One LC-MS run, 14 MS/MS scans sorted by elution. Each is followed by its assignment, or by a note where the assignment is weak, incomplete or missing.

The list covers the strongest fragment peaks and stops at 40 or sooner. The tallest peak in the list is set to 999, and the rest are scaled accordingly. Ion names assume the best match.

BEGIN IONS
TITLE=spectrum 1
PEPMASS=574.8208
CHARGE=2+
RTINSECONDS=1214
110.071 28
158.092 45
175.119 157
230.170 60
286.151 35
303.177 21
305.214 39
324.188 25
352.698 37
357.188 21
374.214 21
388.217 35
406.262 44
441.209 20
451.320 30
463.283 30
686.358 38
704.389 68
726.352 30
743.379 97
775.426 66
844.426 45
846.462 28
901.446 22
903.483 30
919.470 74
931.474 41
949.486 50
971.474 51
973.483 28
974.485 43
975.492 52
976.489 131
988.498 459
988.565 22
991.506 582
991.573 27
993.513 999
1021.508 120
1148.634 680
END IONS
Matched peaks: y1-NH3 = 158.09, y1 = 175.12, y3-NH3 = 286.15, y3 = 303.18, tag ion = 305.21, y4-NH3 = 357.19, y4 = 374.21, b1 = 406.26, b2 = 463.28, y8 = 686.36, b5 = 704.39, y9-NH3 = 726.35, y9 = 743.38, b6 = 775.43, b7 = 846.46, b8 = 903.48, precursor = 1148.63
Putative IDs: {"[+304.2071]-TGP[+15.9949]AGAAGAR": "favoured, 75%"}
Observed mass: 1147.627 Da

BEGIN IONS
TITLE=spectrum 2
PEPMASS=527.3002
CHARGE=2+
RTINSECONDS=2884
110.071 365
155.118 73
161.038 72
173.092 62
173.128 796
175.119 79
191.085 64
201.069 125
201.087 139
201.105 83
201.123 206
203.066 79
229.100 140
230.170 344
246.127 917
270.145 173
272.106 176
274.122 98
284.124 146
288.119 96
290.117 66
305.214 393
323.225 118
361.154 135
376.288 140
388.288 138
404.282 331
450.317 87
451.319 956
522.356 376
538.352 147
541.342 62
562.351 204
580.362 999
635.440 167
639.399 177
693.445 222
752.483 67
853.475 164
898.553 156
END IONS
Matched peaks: a2 = 191.09, b2-H2O = 201.07, b3-H2O = 272.11, internal-SAE = 288.12, b3 = 290.12, tag ion = 305.21, y1 = 451.32, y2 = 522.36, y3 = 635.44
Putative IDs: {"MSAELAK[+304.2071]": "probable, 95%"}
Bond coverage: 4 of 6 | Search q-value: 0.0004 | Observed mass: 1052.586 Da | Residues whose order the peaks leave open: M1-A3

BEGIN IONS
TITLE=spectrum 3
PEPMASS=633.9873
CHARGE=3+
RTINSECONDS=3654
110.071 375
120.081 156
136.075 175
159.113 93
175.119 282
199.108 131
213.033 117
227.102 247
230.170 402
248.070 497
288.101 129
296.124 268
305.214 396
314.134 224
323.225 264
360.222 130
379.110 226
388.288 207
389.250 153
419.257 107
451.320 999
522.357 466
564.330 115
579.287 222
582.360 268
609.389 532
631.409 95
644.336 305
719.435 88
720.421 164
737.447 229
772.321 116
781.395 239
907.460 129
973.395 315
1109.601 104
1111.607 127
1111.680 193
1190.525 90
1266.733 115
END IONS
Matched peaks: b2 = 248.07, internal-PES-H2O = 296.12, tag ion = 305.21, internal-PES = 314.13, y4-H2O++ = 360.22, b3 = 379.11, y1 = 451.32, y2 = 522.36, y3 = 609.39, y4-H2O = 719.44, y4-NH3 = 720.42, y4 = 737.45
Putative IDs: {"SC[+57.0215]MLTGTPESVQSAK[+304.2071]": "probable, 90%"}
Bond coverage: 6 of 14 | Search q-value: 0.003 | Observed mass: 1898.940 Da | Residues whose order the peaks leave open: S1-C2, L4-V11

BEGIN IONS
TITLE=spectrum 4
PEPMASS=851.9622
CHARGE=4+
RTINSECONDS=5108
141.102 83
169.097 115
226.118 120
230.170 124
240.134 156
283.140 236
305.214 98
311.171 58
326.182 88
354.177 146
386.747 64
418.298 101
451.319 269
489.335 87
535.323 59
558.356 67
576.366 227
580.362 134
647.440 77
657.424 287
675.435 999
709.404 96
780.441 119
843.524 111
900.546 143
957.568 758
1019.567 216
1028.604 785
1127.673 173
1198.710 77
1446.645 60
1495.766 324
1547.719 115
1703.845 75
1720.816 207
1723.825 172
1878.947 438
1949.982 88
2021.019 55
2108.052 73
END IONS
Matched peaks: no ion series assigned
Putative IDs: unknown
Observed mass: 3403.820 Da

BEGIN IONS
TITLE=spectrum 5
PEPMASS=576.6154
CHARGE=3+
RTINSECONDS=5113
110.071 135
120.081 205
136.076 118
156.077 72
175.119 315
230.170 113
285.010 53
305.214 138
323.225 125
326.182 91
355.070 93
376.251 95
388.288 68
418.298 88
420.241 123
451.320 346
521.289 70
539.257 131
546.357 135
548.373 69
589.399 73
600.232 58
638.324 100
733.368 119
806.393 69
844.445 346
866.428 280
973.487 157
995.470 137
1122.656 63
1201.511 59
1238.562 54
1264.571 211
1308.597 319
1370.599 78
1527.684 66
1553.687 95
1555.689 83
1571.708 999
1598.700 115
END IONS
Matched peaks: Imm-F = 120.08, y1 = 175.12, tag ion = 305.21, y3-NH3 = 326.18, b1 = 420.24, b2 = 521.29, b4 = 733.37, y7 = 844.45, y8 = 995.47, b8 = 1238.56, y11 = 1308.60
Putative IDs: {"[+304.2071]-DTPDEPWAFPAR plus a sodium ion in place of a proton (+21.982 Da), site not determined": "probable, 90%"}
Observed mass: 1726.824 Da

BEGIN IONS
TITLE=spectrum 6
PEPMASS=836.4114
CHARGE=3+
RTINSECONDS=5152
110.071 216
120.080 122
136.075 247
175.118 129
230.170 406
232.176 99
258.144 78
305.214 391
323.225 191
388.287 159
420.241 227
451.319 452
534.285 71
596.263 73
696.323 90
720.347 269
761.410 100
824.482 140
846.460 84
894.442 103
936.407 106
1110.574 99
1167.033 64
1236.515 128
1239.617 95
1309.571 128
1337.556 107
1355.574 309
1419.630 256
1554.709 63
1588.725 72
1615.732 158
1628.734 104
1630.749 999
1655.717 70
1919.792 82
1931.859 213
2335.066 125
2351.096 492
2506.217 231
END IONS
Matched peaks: Imm-F = 120.08, Imm-Y = 136.08, tag ion = 305.21, b1 = 420.24, y1 = 451.32, b2 = 534.29, b4 = 720.35, y4 = 824.48, y12++ = 894.44, y7 = 1239.62, b10 = 1419.63
Putative IDs: {"[+304.2071]-DNADGTYQVEYTPFEK[+304.2071] with a sodium ion in place of a proton (+21.982 Da) (unlocalised)": "uncertain, 40%"}
Observed mass: 2506.212 Da

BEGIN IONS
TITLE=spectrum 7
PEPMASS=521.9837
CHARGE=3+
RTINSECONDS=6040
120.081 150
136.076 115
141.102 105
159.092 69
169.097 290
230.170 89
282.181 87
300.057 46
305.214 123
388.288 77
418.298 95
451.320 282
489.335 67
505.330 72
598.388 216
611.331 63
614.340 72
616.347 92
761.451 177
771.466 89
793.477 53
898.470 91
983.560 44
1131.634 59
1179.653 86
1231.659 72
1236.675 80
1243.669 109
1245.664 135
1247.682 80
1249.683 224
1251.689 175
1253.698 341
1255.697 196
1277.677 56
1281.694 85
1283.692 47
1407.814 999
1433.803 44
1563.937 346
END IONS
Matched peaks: no ion series assigned
Putative IDs: no reliable match
Observed mass: 1562.929 Da

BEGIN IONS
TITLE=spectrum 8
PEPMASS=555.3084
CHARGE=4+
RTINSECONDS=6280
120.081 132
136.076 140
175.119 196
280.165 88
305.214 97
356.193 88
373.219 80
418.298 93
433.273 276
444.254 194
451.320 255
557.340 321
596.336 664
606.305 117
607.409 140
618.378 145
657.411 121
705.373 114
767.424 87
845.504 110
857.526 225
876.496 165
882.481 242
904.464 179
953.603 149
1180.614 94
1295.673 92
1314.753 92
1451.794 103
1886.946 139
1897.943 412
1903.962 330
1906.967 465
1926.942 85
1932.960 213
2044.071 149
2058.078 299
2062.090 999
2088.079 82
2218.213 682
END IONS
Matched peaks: Imm-F = 120.08, y1 = 175.12, tag ion = 305.21, b4 = 767.42, y8 = 882.48, y10 = 1451.79, precursor = 2218.21
Putative IDs: {"[+304.2071]-FISDK[+304.2071]DASVVGFFR, carrying a sodium ion in place of a proton (+21.982 Da) at an undetermined site": "outside chance, 30%"}
Observed mass: 2217.204 Da

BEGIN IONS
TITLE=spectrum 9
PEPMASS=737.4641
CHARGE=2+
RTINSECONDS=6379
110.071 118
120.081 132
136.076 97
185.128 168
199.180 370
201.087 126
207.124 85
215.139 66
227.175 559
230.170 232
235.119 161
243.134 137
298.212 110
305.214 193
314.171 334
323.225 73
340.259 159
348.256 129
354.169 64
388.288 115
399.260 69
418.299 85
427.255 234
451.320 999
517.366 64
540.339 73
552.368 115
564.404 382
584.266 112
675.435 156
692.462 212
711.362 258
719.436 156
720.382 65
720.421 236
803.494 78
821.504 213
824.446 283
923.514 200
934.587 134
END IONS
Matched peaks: internal-LA = 185.13, a2 = 199.18, internal-AE = 201.09, internal-EL-CO = 215.14, b2 = 227.18, internal-EL = 243.13, internal-LLA = 298.21, tag ion = 305.21, internal-LAE = 314.17, b3 = 340.26, internal-LLAE = 427.26, y1 = 451.32, b5 = 540.34, y2 = 564.40, y3-NH3 = 675.44, y3 = 692.46, y4-H2O = 803.49, y4 = 821.50, y5 = 934.59
Putative IDs: {"ILLAELEQLK[+304.2071]": "secure, 99%"}
Bond coverage: 7 of 9 | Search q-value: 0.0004 | Observed mass: 1472.914 Da | Residues whose order the peaks leave open: A4-E5

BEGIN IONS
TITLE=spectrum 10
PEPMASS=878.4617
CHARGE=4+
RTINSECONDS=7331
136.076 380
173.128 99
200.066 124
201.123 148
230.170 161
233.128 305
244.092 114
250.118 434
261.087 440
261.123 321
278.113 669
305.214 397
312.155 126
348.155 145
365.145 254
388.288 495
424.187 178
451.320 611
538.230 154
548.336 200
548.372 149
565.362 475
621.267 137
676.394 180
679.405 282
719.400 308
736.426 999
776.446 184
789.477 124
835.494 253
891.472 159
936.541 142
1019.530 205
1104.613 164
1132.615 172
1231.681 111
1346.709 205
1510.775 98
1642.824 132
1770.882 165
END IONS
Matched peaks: Imm-Y = 136.08, internal-TV-CO = 173.13, internal-TV = 201.12, internal-PY-CO = 233.13, internal-DQ = 244.09, a2 = 250.12, b2-NH3 = 261.09, internal-PY = 261.12, b2 = 278.11, tag ion = 305.21, internal-YSP = 348.16, b3 = 365.15, internal-PYY = 424.19, y1 = 451.32, internal-PYYN = 538.23, y2-NH3 = 548.34, y2 = 565.36, internal-K[+304.2071]DQ = 676.39, y3 = 679.41, y4-NH3 = 719.40, y4 = 736.43, internal-DDLK[+304.2071] = 776.45, internal-LK[+304.2071]DQ = 789.48, y5 = 835.49, y6 = 936.54
Putative IDs: {"NYSPYYNTIDDLK[+304.2071]DQIVDLTVGNNK[+304.2071]": "probable, 90%"}
Bond coverage: 8 of 24 | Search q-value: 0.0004 | Observed mass: 3509.818 Da | Residues whose order the peaks leave open: N1-Y2, P4-L19

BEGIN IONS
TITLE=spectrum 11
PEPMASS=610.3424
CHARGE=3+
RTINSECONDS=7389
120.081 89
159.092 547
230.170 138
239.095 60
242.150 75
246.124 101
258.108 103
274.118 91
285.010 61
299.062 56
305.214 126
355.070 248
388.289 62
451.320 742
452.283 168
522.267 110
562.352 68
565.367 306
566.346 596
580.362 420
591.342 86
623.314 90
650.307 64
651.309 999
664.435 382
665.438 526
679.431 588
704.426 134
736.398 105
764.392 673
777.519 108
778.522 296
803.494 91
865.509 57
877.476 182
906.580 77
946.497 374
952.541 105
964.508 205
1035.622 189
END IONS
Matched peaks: Imm-W = 159.09, internal-SW-CO = 246.12, internal-SW = 274.12, tag ion = 305.21, y1 = 451.32, b2 = 522.27, y2 = 566.35, a3 = 623.31, b3 = 651.31, y3 = 679.43, a4 = 736.40, b4 = 764.39, y4 = 865.51, b5 = 877.48, b6-H2O = 946.50, y5 = 952.54, b6 = 964.51
Putative IDs: {"[+304.2071]-CNEIISWLDK[+304.2071]": "secure, 99%"}
Bond coverage: 8 of 9 | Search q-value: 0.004 | Observed mass: 1828.005 Da | Residues whose order the peaks leave open: C1-N2

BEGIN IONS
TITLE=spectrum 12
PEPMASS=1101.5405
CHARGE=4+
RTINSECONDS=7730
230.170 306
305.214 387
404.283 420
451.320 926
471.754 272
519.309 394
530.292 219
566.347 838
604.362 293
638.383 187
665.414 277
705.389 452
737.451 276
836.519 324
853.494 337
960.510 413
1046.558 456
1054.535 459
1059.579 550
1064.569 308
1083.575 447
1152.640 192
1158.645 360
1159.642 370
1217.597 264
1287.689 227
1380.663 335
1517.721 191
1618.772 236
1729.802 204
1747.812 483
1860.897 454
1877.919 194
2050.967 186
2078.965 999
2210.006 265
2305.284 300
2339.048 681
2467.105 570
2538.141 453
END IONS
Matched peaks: tag ion = 305.21, b1 = 404.28, y1 = 451.32, y2 = 566.35, b3 = 638.38, y3 = 665.41, y5 = 853.49, y15-NH3++ = 960.51, b7 = 1054.54, y8 = 1152.64, b8 = 1217.60, b9 = 1380.66, b10 = 1517.72, b11 = 1618.77, b12-H2O = 1729.80, b12 = 1747.81, b13 = 1860.90, a14 = 2050.97, b14 = 2078.97, b15 = 2210.01, b16 = 2339.05, b17 = 2467.11, b18 = 2538.14
Putative IDs: {"[+304.2071]-VAYTEADYYHTELW[+31.9898]MEQALTQLEEGELSTVDK[+304.2071]": "favoured, 80%", "[+304.2071]-VAYTEADYYHTELWM[+31.9898]EQALTQLEEGELSTVDK[+304.2071]": "outside chance, 10%"}
Observed mass: 4402.133 Da

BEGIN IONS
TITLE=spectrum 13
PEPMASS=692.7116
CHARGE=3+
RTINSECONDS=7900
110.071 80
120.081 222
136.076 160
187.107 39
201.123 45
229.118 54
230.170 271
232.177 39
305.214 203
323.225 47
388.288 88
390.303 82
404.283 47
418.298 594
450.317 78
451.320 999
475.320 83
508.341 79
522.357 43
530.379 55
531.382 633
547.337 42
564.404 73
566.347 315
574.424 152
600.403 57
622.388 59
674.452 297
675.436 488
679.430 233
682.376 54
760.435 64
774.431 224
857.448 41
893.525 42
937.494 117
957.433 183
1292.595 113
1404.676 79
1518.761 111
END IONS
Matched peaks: internal-DI-CO = 201.12, internal-DI = 229.12, tag ion = 305.21, a1 = 390.30, b1 = 418.30, y1 = 451.32, b2 = 531.38, y2 = 566.35, y3 = 679.43, b3 = 682.38, y5 = 893.53, b5 = 957.43
Putative IDs: {"[+304.2071]-LIC[+47.9847]C[+57.0215]DILDVLDK[+304.2071]": "probable, 90%"}
Bond coverage: 8 of 11 | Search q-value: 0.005 | Observed mass: 2075.113 Da | Residues whose order the peaks leave open: C4-D5, D8-V9

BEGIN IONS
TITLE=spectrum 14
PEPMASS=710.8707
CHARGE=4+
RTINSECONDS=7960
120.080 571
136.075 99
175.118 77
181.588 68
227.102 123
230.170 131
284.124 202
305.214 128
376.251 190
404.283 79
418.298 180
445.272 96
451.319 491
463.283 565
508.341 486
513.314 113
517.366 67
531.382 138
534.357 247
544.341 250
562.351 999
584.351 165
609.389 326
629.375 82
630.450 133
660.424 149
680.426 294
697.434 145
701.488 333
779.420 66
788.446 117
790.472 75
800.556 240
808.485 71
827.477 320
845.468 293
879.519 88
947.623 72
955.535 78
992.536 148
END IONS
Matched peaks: Imm-F = 120.08, y1 = 175.12, tag ion = 305.21, b1 = 418.30, y5 = 513.31, b2 = 531.38, y6 = 584.35, b3 = 660.42, y7 = 697.43
Putative IDs: {"[+304.2071]-LLEQ[+0.9840]GC[+57.0215]TDFTTDLETILAAVPAR picked at isotope +1": "uncertain, 60%", "[+304.2071]-LLEQGC[+57.0215]TDFTTDLETILAAVPAR picked at isotope +2": "outside chance, 25%"}
Observed mass: 2839.454 Da (M+1 peak)

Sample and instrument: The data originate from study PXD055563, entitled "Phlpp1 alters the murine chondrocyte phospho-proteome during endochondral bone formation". This sample is of Mus musculus origin. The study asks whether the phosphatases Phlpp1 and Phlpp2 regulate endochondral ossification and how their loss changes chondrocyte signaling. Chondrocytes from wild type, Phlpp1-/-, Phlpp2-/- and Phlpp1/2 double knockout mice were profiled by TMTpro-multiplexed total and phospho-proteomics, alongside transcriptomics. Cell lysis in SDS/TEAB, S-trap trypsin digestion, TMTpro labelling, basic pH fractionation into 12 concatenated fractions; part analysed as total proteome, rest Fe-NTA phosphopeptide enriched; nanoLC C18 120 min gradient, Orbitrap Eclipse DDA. The sample: material: chondrocytes; extract: total protein (unenriched); fraction: 06. Proteins were proteolysed with trypsin.